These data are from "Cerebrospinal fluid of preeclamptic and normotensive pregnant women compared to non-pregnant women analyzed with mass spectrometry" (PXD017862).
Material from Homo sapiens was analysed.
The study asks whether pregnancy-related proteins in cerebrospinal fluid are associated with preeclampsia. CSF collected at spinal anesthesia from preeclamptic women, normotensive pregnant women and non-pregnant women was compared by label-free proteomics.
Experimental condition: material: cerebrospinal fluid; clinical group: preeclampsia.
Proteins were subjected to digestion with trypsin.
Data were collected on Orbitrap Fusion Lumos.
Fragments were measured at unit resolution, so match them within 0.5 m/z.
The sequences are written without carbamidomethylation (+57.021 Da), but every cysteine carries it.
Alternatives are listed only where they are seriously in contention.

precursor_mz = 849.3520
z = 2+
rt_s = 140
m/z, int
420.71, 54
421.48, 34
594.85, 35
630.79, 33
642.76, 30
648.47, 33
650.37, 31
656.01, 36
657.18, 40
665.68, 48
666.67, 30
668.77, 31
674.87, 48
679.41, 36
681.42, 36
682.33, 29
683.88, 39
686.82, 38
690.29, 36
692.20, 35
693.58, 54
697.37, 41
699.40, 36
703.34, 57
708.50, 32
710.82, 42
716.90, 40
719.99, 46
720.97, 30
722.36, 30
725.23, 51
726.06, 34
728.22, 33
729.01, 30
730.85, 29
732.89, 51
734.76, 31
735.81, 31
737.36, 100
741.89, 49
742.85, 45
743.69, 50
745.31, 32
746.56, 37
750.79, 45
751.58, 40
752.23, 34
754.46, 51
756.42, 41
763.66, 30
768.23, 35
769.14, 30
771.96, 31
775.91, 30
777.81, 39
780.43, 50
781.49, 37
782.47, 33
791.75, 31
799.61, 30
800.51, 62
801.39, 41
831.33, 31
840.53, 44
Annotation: prec-H2O++ at 840.53
Assignment: SHHQDGSDNEEEVSK - 90%
Precursor error: -1.8 ppm | Matched intensity: 2% | Cleavages seen: 0 of 14 | Source protein: Proenkephalin-A (PENK, P01210) | Protein positions: 170-184